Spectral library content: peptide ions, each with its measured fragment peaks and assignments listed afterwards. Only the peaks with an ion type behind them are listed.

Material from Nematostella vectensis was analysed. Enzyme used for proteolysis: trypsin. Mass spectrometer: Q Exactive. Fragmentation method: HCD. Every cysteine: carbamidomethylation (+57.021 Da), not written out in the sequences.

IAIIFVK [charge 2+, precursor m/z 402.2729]
#1 (72.081 5) (imm(V))
#2 (84.081 2) (imm(K-NH3))
#3 (86.097 100) (imm(L/I))
#4 (120.081 2) (imm(F))
#5 (129.102 4) (y1-H2O)
#6 (130.086 2) (y1-NH3)
#7 (147.113 7) (y1)
#8 (157.134 23) (a2)
#9 (185.129 17) (b2)
#10 (199.180 2) (internal II-CO)
#11 (227.175 4) (internal II)
#12 (246.181 7) (y2)
#13 (261.160 2) (internal IF)
#14 (298.212 5) (b3)
#15 (360.229 1) (internal IFV)
#16 (374.244 5) (internal IIF)
#17 (393.250 9) (y3)
#18 (445.279 3) (internal AIIF)
#19 (506.333 7) (y4)
#20 (619.417 9) (y5)
#21 (690.455 8) (y6)
Reliability: 0.99

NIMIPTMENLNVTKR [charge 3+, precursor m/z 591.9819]
#1 (158.092 19) (y1-NH3)
#2 (175.119 22) (y1)
#3 (200.139 88) (a2)
#4 (228.134 36) (b2)
#5 (359.174 16) (b3)
#6 (552.794 16) (y9²⁺)
#7 (603.318 10) (y10²⁺)
#8 (617.373 9) (y5)
#9 (643.332 13) (y11-NH3²⁺)
#10 (651.845 100) (y11²⁺)
#11 (708.382 10) (y12²⁺)
#12 (844.500 9) (y7)
#13 (973.545 9) (y8)
#14 (1104.584 12) (y9)
#15 (1302.679 14) (y11)
Reliability: 0.99

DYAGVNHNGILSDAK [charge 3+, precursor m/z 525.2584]
#1 (110.072 13) (imm(H))
#2 (129.102 36) (y1-H2O)
#3 (130.087 14) (y1-NH3)
#4 (136.076 67) (imm(Y))
#5 (147.113 19) (y1)
#6 (167.093 3) (y3²⁺)
#7 (200.139 6) (y2-H2O)
#8 (201.123 12) (y2-NH3)
#9 (218.150 25) (y2)
#10 (228.135 4) (internal AGV)
#11 (251.102 100) (a2)
#12 (279.097 19) (b2)
#13 (333.177 3) (y3)
#14 (420.208 6) (y4)
#15 (477.755 6) (y9²⁺)
#16 (533.292 7) (y5)
#17 (534.777 6) (y10²⁺)
#18 (535.280 7) (y10²⁺ iso1)
#19 (612.819 14) (y12²⁺)
#20 (639.827 6) (y13-NH3²⁺)
#21 (648.339 23) (y13²⁺)
#22 (703.399 4) (y7)
#23 (817.443 6) (y8)
#24 (954.508 4) (y9)
Reliability: 0.99

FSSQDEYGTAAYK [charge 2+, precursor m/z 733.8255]
#1 (101.071 5) (imm(Q))
#2 (120.081 100) (imm(F))
#3 (129.103 7) (y1-H2O)
#4 (130.086 8) (y1-NH3)
#5 (136.075 7) (imm(Y))
#6 (147.112 19) (y1)
#7 (207.112 49) (a2)
#8 (216.097 23) (internal SQ)
#9 (217.097 26) (b2-H2O)
#10 (235.107 30) (b2)
#11 (304.128 17) (b3-H2O)
#12 (310.178 34) (y2)
#13 (331.124 15) (internal SQD)
#14 (381.214 16) (y3)
#15 (452.250 17) (y4)
#16 (553.298 7) (y5)
#17 (610.318 43) (y6)
#18 (773.379 38) (y7)
#19 (902.429 30) (y8)
#20 (1017.451 47) (y9)
#21 (1128.487 20) (y10-NH3)
#22 (1145.511 5) (y10)
#23 (1232.539 28) (y11)
#24 (1319.580 5) (y12)
#25 (1320.578 6) (y12 iso1)
Reliability: 0.99

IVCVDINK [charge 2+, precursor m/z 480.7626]
#1 (72.081 40) (imm(V))
#2 (84.081 13) (imm(K-NH3))
#3 (86.097 100) (imm(L/I))
#4 (87.056 2) (imm(N))
#5 (88.040 4) (imm(D))
#6 (129.102 21) (y1-H2O)
#7 (130.086 4) (y1-NH3)
#8 (133.043 9) (imm(C(cam)))
#9 (147.113 7) (y1)
#10 (185.165 47) (a2)
#11 (201.123 3) (internal DI-CO)
#12 (213.160 11) (b2)
#13 (229.119 2) (internal DI)
#14 (232.111 5) (internal VC-CO)
#15 (244.129 2) (y2-NH3)
#16 (260.106 7) (internal VC)
#17 (261.156 9) (y2)
#18 (373.190 2) (b3)
#19 (374.239 5) (y3)
#20 (374.685 3) (y6²⁺)
#21 (375.133 11) (internal CVD)
#22 (488.217 2) (internal CVDI)
#23 (489.269 6) (y4)
#24 (588.334 5) (y5)
#25 (748.365 19) (y6)
#26 (847.430 4) (y7)
Reliability: 0.99

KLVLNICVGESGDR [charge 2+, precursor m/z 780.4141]
#1 (175.119 70) (y1)
#2 (224.177 25) (b2-H2O)
#3 (225.161 10) (b2-NH3)
#4 (242.187 28) (b2)
#5 (323.245 12) (b3-H2O)
#6 (327.205 8) (internal VLN)
#7 (341.255 34) (b3)
#8 (434.200 36) (y4)
#9 (454.338 22) (b4)
#10 (551.358 27) (b5-NH3)
#11 (620.268 49) (y6)
#12 (681.468 9) (b6)
#13 (719.337 30) (y7)
#14 (771.904 12) (precursor-NH3²⁺)
#15 (879.364 98) (y8)
#16 (992.447 60) (y9)
#17 (1106.486 86) (y10)
#18 (1219.572 100) (y11)
#19 (1318.637 72) (y12)
#20 (1431.725 33) (y13)
Reliability: 0.99